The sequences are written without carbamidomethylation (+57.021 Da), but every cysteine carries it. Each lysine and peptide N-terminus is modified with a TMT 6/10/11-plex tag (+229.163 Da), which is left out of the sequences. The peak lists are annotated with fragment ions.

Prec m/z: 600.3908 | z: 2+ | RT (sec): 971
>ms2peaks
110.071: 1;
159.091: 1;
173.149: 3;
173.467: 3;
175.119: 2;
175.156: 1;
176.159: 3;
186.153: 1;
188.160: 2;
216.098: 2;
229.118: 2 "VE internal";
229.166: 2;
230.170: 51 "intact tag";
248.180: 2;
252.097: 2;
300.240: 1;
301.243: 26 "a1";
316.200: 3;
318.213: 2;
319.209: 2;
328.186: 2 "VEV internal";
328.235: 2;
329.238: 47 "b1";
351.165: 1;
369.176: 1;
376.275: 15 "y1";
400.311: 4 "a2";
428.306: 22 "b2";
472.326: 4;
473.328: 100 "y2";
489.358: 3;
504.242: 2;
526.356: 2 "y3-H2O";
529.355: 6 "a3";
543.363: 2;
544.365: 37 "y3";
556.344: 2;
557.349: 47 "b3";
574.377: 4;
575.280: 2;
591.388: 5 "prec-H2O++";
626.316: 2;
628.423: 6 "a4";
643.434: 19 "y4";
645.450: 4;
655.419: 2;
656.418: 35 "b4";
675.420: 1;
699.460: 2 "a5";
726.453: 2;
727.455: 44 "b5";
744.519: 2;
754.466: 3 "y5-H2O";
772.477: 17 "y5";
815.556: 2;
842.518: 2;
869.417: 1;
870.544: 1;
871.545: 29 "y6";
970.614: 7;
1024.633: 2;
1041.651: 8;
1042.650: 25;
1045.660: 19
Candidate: VVEVAPK (prob. 0.99)
Theoretical neutral mass: 1198.7691 Da; Share of listed intensity explained: 79%; Bonds covered: 6 of 6; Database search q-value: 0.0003; From protein: Saccharopine dehydrogenase [NADP(+), L-glutamate-forming] (CTHT_0065790, G0SGC1); Position in protein: 198-204; Observed mass: 1198.767 Da; Order not fixed by the main ion series: none

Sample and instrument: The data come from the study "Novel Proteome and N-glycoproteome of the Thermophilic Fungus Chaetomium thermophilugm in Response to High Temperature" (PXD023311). Sample from Thermochaetoides thermophila. Experimental condition: strain: CGMCC 3.17990; material: mycelium; medium: CCM medium; time: 3 days growth; temperature: 30, 50 and 55 °C mixed in one TMT set; fraction: 6. Proteolysis was carried out with trypsin. Fragmentation by HCD; spectra measured on Q Exactive Plus.